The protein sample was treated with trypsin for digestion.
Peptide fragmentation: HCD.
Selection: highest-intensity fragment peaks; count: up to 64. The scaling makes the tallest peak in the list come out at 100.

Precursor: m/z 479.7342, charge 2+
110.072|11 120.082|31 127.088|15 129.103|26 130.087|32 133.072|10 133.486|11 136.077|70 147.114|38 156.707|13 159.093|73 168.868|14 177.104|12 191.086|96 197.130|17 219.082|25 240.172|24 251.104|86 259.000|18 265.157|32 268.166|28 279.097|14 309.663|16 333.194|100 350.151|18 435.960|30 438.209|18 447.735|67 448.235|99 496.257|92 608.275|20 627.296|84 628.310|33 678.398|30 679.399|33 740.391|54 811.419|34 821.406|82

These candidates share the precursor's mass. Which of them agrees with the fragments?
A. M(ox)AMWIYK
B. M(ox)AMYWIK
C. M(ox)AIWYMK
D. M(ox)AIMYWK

D fits best. Matched b and y ions per candidate: 4 for A, 4 for B, 5 for C and 7 for D.

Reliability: 0.99
Explained peaks: y1 147.114; y2 333.194; y3 496.257; y4 627.296; y5 740.391; y6 811.419; b2 219.082; y1-H2O 129.103; y1-NH3 130.087; b3-CH4SO 268.166; a2 191.086; prec-CH4SO(2+) 447.735; internal-YW 350.151; immonium Y 136.077; immonium W 159.093